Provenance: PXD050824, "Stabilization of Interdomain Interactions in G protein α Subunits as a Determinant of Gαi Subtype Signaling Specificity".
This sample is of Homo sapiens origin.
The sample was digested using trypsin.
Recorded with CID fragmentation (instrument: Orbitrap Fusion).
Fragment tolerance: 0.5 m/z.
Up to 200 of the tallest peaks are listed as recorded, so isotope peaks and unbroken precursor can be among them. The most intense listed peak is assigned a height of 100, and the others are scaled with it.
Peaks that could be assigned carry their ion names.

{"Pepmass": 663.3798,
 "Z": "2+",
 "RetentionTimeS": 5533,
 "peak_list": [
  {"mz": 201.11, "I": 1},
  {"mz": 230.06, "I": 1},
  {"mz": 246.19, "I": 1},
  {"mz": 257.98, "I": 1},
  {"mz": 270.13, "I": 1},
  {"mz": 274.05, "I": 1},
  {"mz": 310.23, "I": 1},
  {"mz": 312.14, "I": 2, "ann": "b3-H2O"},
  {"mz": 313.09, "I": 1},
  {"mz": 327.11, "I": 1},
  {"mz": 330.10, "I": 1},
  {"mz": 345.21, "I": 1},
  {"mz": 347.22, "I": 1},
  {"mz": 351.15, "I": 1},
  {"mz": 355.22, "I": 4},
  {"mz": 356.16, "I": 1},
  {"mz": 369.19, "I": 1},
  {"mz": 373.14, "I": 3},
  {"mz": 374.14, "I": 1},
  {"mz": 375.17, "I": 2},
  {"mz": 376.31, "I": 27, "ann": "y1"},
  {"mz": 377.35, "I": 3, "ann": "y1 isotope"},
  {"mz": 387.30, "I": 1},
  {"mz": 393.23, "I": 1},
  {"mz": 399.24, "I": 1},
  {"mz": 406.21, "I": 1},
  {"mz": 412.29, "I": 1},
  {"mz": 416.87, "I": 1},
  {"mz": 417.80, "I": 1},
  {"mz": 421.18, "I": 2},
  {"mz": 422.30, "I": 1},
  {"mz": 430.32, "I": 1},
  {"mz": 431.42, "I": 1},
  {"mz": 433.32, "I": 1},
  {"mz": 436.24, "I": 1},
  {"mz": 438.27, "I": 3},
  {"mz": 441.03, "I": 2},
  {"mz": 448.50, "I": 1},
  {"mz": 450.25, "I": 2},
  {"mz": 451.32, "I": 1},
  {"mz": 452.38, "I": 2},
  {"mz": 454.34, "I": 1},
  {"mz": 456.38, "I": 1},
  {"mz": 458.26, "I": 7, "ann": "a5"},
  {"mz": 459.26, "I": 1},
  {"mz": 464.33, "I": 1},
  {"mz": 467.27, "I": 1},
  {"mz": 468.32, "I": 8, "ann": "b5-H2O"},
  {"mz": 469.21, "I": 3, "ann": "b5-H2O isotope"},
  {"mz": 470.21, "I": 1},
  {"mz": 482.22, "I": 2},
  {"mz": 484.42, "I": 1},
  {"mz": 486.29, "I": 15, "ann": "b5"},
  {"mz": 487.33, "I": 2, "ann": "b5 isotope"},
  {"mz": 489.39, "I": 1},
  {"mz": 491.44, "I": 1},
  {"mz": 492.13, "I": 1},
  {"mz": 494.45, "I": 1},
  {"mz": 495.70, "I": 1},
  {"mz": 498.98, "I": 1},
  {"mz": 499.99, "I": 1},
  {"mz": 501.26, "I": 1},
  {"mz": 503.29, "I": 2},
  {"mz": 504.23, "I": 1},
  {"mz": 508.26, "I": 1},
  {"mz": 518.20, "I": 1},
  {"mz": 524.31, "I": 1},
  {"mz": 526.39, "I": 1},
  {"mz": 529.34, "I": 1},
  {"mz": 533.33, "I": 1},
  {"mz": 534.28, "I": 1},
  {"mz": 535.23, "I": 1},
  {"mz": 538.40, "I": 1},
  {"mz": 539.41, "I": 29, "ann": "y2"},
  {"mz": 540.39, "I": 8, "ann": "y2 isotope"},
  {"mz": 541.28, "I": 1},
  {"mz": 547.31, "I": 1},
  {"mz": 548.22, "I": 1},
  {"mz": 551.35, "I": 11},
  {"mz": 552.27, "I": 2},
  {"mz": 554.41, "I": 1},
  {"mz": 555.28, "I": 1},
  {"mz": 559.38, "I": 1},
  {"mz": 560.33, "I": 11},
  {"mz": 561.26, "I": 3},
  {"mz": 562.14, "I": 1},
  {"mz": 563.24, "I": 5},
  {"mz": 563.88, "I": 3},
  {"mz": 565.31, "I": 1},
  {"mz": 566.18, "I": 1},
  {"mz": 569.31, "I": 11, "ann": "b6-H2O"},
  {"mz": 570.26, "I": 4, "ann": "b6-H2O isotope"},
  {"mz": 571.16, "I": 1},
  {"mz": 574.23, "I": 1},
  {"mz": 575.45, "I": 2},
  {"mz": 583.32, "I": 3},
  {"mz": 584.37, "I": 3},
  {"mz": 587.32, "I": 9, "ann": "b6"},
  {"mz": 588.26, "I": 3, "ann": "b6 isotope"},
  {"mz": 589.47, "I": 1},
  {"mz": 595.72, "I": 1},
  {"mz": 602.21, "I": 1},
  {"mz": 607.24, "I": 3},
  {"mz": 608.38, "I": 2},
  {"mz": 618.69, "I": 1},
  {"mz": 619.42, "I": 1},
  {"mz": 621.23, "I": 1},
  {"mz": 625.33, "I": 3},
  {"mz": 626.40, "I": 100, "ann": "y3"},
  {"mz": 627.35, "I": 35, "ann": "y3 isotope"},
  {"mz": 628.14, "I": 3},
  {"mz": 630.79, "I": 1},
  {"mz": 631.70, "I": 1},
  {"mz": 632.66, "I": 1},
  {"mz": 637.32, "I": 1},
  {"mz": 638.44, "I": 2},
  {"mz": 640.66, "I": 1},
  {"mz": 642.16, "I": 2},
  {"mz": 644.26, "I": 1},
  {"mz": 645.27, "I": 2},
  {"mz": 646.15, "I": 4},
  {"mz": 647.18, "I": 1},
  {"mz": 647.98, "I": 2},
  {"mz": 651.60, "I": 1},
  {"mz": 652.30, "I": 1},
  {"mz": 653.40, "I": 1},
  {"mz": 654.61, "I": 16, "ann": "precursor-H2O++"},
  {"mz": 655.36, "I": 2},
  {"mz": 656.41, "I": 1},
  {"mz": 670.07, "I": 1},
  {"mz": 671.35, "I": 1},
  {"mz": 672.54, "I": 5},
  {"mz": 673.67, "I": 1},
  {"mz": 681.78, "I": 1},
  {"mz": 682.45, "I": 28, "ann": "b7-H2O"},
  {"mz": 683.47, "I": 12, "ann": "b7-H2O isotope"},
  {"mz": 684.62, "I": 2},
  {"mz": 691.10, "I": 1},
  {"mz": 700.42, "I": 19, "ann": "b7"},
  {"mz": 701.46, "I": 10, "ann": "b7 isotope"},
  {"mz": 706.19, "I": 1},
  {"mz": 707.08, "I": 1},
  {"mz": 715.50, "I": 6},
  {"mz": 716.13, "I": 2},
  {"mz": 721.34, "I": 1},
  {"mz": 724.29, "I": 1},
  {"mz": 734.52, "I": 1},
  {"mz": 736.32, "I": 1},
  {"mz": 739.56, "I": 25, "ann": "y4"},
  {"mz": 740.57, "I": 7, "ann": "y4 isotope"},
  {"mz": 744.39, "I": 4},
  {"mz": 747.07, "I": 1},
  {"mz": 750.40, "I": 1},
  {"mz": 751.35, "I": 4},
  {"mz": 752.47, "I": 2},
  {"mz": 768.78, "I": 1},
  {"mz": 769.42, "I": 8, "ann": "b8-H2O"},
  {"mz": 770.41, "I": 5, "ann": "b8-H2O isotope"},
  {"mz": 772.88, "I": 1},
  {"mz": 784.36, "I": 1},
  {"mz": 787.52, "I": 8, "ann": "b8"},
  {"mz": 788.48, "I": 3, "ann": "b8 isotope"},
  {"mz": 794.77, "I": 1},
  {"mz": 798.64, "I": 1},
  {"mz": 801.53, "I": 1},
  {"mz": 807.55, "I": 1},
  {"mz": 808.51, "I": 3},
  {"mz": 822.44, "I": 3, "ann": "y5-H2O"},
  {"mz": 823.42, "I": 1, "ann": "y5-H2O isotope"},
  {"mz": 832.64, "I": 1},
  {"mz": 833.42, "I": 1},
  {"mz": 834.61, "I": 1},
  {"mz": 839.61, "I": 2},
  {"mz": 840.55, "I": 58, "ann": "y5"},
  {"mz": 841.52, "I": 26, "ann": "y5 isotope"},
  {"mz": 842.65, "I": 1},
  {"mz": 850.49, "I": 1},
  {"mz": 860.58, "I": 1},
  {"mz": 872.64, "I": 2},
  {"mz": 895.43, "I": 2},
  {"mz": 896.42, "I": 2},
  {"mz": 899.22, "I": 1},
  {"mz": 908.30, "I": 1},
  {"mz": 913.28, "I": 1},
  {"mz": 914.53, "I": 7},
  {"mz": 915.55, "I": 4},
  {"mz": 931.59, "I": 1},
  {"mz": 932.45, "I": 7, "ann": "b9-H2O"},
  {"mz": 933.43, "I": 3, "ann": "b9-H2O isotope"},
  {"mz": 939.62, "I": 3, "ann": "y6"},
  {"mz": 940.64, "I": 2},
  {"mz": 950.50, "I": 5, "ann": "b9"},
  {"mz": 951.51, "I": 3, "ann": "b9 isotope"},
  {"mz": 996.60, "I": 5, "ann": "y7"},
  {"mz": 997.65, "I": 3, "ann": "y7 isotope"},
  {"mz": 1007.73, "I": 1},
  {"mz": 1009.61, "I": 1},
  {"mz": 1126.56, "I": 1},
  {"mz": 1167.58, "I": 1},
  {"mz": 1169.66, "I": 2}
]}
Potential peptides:
- LSEGVTISYK[TMT6plex]: very high, 99%
Modified residues: a TMT 6/10/11-plex tag on K10; Molecular formula: C57[13C]4H101N12[15N]O19; Theoretical neutral mass: 1324.7441 Da; Precursor error: +0.7 ppm; Matched intensity: 69%; Cleavages seen: 7 of 9; Organism: Homo sapiens; Observed mass: 1324.745 Da